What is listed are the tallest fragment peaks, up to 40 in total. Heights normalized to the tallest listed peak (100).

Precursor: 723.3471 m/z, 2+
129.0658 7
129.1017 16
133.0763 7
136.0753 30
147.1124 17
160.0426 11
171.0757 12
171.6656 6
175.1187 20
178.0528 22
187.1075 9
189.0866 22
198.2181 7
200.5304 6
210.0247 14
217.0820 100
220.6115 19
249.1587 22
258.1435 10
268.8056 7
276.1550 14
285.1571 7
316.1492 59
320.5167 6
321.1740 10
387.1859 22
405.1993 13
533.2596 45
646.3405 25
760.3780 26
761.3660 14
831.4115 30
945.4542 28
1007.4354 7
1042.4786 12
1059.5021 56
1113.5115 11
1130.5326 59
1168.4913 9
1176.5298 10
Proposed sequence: TDVANNANLGAEEK
Probability: 0.99
Mods: none; Error: +0.2 ppm; Neutral mass: 1444.680 Da
Matched peaks: internal GA (129.07), y1-H2O (129.10), y1 (147.11), a2 (189.09), b2 (217.08), y2-H2O (258.14), y2 (276.16), internal VAN (285.16), b3 (316.15), b4 (387.19), y3 (405.20), y5 (533.26), y6 (646.34), y7 (760.38), y8 (831.41), y9 (945.45), y10-NH3 (1042.48), y10 (1059.50), y11-NH3 (1113.51), y11 (1130.53)

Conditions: Enzyme: trypsin. Instrument used: Orbitrap Fusion. The software merged each recognised isotope cluster into one peak at charge 1.